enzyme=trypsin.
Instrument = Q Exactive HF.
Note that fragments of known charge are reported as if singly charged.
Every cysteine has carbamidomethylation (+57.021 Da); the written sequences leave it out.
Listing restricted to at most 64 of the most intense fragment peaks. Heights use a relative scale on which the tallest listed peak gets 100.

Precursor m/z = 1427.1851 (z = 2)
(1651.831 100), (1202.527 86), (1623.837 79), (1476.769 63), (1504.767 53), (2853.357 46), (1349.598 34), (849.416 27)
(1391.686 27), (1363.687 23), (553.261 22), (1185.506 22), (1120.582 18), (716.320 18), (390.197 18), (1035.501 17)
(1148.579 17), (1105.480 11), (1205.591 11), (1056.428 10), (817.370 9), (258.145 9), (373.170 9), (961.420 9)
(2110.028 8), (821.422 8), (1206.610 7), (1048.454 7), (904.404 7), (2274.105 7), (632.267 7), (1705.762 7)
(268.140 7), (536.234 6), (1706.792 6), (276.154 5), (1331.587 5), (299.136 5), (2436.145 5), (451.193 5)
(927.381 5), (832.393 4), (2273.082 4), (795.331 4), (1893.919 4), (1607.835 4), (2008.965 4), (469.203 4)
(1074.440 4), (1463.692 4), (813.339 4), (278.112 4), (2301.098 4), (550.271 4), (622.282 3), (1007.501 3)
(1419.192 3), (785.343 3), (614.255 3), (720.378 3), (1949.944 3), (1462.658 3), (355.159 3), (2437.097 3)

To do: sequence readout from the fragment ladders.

In neutral form, the 2+ precursor at m/z 1427.1851 has a mass of 2852.356 Da.

We read the y series from the C-terminus, starting from water plus a proton (19.018):
y2 276.154: +257.136 = tentatively A + W, or E + K, or R + T, order unknown
y3 390.197: +114.043 = N
y4 553.261: +163.064 = Y
y5 716.320: +163.059 = Y
y6 817.370: +101.050 = T
y7 904.404: +87.034 = S
y8 961.420: +57.016 = G
y9 1048.454: +87.034 = S
y10 1105.480: +57.026 = G
y11 1202.527: +97.047 = P
y12 1349.598: +147.071 = F
MH+ exceeds the last y ion by 1503.76, corresponding to residues not identified by this step

Series: b; read from: N-terminus; start: a proton (1.007):
b? 268.140: +267.133 = residues not identified by this step
b? 550.271: +282.131 = residues not identified by this step
b? 720.378: +170.107 = tentatively A + V, or G + L/I, order unknown
b? 849.416: +129.038 = E
b? 1035.501: +186.085 = W
b? 1148.579: +113.078 = L/I
b? 1205.591: +57.012 = G
b? 1391.686: +186.095 = W
b? 1504.767: +113.081 = L/I
b? 1651.831: +147.064 = F
b? 1949.944: +298.113 = residues not identified by this step
b? 2301.098: +351.154 = residues not identified by this step

So far the sequence reads [267.133][282.131][170.107]EWLGWLFPGSGSTYYN[257.136], with masses in place of the unread parts. Leu and Ile weigh the same, so both are written L.

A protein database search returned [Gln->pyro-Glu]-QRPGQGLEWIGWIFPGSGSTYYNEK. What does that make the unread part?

Gap 267.133 -> [Gln->pyro-Glu]-QR (267.133)
Gap 282.131 -> PGQ (282.133)
Gap 170.107 -> GL (170.106)
Gap 257.136 -> EK (257.138)
Peptide mass: 2852.356 Da (calculated).

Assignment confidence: confident, 99%
Fragment matches: 1651.831 -> b14, 1202.527 -> y11, 1623.837 -> a14, 1476.769 -> a13, 1504.767 -> b13, 2853.357 -> precursor, 1349.598 -> y12, 849.416 -> b8, 1391.686 -> b12, 1363.687 -> a12, 553.261 -> y4, 1185.506 -> y11-NH3, 1120.582 -> a10, 716.320 -> y5, 390.197 -> y3, 1035.501 -> b9, 1148.579 -> b10, 1105.480 -> y10, 1205.591 -> b11, 817.370 -> y6, 258.145 -> y2-H2O, 373.170 -> y3-NH3, 961.420 -> y8, 821.422 -> a8, 1048.454 -> y9, 904.404 -> y7, 1705.762 -> y15, 268.140 -> b2, 536.234 -> y4-NH3, 276.154 -> y2, 1331.587 -> y12-H2O, 299.136 -> internal PGSG, 832.393 -> b8-NH3, 278.112 -> internal YN, 2301.098 -> b21, 550.271 -> b5, 1007.501 -> a9, 720.378 -> b7, 1949.944 -> b18, 1462.658 -> y13